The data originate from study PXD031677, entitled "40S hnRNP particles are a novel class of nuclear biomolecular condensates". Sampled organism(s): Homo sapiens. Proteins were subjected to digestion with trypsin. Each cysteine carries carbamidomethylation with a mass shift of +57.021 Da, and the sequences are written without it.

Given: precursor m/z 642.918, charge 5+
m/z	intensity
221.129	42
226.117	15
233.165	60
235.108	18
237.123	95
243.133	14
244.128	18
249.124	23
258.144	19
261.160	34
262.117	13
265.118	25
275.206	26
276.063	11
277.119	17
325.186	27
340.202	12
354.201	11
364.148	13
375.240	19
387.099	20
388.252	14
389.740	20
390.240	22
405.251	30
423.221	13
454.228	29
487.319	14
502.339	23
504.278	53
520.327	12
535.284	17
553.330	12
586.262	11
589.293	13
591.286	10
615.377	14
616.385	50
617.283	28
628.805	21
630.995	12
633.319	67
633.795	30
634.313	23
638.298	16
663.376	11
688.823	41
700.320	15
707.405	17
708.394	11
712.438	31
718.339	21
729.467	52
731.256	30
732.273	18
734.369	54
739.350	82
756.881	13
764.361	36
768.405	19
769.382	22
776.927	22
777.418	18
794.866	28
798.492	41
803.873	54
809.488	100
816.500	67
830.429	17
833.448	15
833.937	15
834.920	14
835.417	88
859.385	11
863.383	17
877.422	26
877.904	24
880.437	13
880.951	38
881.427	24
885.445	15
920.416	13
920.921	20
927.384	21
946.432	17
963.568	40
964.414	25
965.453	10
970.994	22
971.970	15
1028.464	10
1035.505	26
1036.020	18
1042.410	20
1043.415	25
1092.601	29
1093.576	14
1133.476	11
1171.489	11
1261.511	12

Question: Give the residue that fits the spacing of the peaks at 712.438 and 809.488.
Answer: For a gap of 97.050, the match is proline (P), with residue mass 97.053.

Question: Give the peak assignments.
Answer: y2 +KK (275.206), y3 +D (390.240), y5 +PK (615.377), y6 +P (712.438), y7 +P (809.488), y7++ (405.251), y13++ (776.927), y14++ +I (833.448), y16++ +DC (970.994), y17++ +E (1035.505), b2 +TY (265.118), b5 +PVQ (589.293), b6 +E (718.339), b8 +YF (1028.464), y13-NH3++ (768.405), b6-H2O (700.320), b7-H2O (863.383), a2 (237.123), int. PVQ (325.186), int. PVQE (454.228), int. PPPKD (535.284), int. PPPKDK (663.376), int. PVQEYF (764.361)

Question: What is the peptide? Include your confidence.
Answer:
  TYPVQEYFLEDCIQMTHFVPPPKDKK	firm, 99%
Apparently also in the isolation window: KLFIGGLSFETTEESLR, charge 3, m/z 643.01; its peaks: b4 (502.339), y4 (504.278), b6 (616.385), y5 (633.319), b7 (729.467), y6 (734.369), b8 (816.500), y7 (835.417), b9 (963.568), b10 (1092.601)